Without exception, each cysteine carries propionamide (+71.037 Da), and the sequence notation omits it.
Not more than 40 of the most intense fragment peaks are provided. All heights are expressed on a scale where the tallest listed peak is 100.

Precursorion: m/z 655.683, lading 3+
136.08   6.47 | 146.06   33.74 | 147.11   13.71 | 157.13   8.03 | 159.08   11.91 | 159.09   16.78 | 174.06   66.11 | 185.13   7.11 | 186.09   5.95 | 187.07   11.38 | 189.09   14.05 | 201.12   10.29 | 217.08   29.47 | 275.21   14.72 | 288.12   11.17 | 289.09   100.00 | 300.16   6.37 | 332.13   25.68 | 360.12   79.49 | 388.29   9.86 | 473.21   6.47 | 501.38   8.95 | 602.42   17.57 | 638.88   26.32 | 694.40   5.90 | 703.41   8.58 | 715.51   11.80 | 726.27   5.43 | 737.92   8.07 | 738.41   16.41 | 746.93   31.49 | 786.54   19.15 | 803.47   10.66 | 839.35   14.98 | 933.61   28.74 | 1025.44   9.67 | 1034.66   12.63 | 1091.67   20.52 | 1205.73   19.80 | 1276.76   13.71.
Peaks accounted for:
147.11	y(1) +K
275.21	y(2) +K
388.29	y(3) +L
501.38	y(4) +L
602.42	y(5) +T
715.51	y(6) +L
786.54	y(7) +A
933.61	y(8) +F
1034.66	y(9) +T
1205.73	y(11) +NG
1276.76	y(12) +A
638.88	y(12)(2+)
703.41	y(13)(2+) +E
746.93	y(14)(2+) +S
803.47	y(15)(2+) +L
174.06	b(1) +(+42.01)-M
289.09	b(2) +D
360.12	b(3) +A
473.21	b(4) +L
694.40	y(13)-H2O(2+)
737.92	y(14)-H2O(2+)
738.41	y(14)-NH3(2+)
146.06	a(1)
332.13	a(3)
157.13	internal-AL-CO
159.08	internal-GT
185.13	internal-AL
186.09	internal-AN
187.07	internal-DA
189.09	internal-SE-CO
201.12	internal-LS
217.08	internal-SE
288.12	internal-SEA
300.16	internal-DAL
Likeliest peptide: (+42.01)-MDALSEANGTFALTLLKK
How sure: high
Modifications: acetylation on the N-terminus
Elemental formula: C87H145N21O28S
Theoretical neutral mass: 1964.0289 Da
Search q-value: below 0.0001
Precursor neutral mass: 1964.027 Da
Residues whose order the peaks leave open: N8-G9

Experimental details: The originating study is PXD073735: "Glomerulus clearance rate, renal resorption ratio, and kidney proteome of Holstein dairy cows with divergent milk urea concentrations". Origin (species): Bos taurus. Sample conditions: strain: German Holstein; material: kidney cortex and medulla; medium: total mixed ration, 15% crude protein. Proteins were cut into peptides with trypsin. Spectra were acquired on Q Exactive HF.